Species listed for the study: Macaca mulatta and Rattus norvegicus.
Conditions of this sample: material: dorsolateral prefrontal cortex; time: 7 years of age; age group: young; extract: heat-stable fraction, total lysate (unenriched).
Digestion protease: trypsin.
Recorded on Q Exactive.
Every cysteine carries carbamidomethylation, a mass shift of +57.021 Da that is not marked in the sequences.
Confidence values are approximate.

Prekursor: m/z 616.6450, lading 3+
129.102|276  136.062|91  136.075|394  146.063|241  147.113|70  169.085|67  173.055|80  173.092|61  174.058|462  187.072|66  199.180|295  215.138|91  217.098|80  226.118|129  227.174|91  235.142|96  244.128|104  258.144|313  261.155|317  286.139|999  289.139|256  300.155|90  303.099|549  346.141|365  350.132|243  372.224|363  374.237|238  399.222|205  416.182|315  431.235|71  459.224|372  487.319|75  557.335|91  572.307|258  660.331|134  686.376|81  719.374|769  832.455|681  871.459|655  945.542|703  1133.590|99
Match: (+42.01)-MELLGEYVGQEGKPQK
How sure: 99%
Calculated monoisotopic mass: 1846.9135 Da; Mass error: -0.2 ppm; Explained intensity: 40%; Backbone bonds with an ion: 10 of 15; Source protein: GON7 subunit of KEOPS complex (GON7, G7MZ17); Residues: 1-16; Taxon: Macaca mulatta; Order not shown by the fragments: G5-E6, Y7-V8, G9-Q10, G12-K13, P14-Q15
Annotated peaks: 129.102 is y1-H2O; 136.075 is imm Y; 146.063 is a1; 147.113 is y1; 174.058 is b1; 258.144 is y2-NH3; 300.155 is internal-LGE; 303.099 is b2; 350.132 is internal-GEY; 372.224 is y3; 416.182 is b3; 557.335 is y5; 660.331 is y12++; 686.376 is y6; 871.459 is y8; 1133.590 is y10